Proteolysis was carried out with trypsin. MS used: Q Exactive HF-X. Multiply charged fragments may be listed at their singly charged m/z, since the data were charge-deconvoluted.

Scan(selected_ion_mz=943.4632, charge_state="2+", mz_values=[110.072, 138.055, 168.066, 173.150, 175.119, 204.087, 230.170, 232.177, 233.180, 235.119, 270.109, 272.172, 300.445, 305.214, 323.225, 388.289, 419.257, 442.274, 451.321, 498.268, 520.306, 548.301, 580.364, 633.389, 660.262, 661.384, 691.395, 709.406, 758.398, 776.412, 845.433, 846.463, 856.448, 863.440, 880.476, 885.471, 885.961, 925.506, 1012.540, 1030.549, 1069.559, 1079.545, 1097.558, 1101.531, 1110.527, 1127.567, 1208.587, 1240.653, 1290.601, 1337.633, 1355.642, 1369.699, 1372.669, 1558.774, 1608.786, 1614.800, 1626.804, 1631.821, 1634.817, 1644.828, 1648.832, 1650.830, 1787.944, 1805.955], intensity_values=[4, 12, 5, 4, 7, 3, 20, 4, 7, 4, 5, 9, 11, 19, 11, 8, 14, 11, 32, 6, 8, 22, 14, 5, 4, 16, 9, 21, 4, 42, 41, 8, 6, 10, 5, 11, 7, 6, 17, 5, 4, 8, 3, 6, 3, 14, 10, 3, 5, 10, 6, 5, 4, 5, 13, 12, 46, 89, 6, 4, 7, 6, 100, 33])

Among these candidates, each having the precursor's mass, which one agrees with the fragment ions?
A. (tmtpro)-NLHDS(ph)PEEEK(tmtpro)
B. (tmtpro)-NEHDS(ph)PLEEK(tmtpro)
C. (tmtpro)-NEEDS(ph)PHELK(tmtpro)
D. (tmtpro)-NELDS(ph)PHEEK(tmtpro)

Candidate D.

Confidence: secure
Labelled peaks: b4 = 776.412; b5-H3PO4 = 845.433; y1 = 451.321; b2 = 548.301; y3 = 709.406; whole tag = 305.214; y6-H3PO4 = 1012.540; b3 = 661.384; b1 = 419.257; y7-H3PO4 = 1127.567; y2 = 580.364; b9-H3PO4 = 1337.633; b8-H3PO4 = 1208.587; y3-H2O = 691.395; y4 = 846.463; a2 = 520.306; b7-H3PO4 = 1079.545; y5-H2O = 925.506; a3 = 633.389; y9-H3PO4 = 1369.699; imm(H) = 110.072; b4-H2O = 758.398; y6 = 1110.527; y8-H3PO4 = 1240.653